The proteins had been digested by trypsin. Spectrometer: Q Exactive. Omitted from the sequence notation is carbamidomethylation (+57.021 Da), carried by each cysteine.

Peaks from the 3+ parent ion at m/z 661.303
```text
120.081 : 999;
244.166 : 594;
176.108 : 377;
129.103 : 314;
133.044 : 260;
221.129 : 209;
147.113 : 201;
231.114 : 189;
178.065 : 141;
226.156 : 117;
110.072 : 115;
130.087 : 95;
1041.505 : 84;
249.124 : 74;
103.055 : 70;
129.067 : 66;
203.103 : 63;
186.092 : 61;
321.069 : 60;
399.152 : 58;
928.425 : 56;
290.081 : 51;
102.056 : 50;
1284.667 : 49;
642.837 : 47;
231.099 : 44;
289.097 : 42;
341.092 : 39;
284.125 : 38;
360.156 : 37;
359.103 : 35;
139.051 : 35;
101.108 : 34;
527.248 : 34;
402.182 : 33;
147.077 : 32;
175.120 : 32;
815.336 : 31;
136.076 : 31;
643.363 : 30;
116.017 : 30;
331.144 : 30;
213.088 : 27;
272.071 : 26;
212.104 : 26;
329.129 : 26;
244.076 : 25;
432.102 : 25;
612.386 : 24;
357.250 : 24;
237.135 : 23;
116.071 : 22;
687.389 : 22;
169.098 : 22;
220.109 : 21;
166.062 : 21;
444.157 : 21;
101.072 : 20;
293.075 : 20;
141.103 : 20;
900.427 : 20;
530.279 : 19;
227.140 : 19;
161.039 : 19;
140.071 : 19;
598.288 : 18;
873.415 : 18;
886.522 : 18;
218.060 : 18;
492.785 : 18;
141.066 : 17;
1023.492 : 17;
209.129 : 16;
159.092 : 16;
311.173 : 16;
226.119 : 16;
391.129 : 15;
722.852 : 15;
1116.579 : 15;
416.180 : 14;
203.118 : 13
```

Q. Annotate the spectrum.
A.
120.081 immonium F
244.166 y2
129.103 y1-H2O
133.044 immonium C(cam)
221.129 a2
147.113 y1
231.114 b2-H2O
226.156 y2-H2O
130.087 y1-NH3
249.124 b2
129.067 AG internal
203.103 TE-CO internal
321.069 CC internal
399.152 PADD internal
290.081 EC internal
102.056 immonium E
1284.667 y12
642.837 y12²⁺
231.099 TE internal
289.097 AGC internal
284.125 PAD internal
360.156 b3-H2O
101.108 immonium K
527.248 PADDK internal
402.182 AGCL internal
331.144 GCL internal
213.088 TE-H2O internal
272.071 EC-H2O internal
329.129 CPA internal
357.250 y3
687.389 y6
169.098 PA internal
444.157 CPAD internal
101.072 AG-CO internal
293.075 CC-CO internal
141.103 PA-CO internal
227.140 y2-NH3
598.288 PADDKA internal
886.522 y8
218.060 GC internal
391.129 TEC internal
722.852 y13²⁺
1116.579 y10

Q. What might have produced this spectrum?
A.
* FTECCPADDKAGCLIPK (confidence 99%)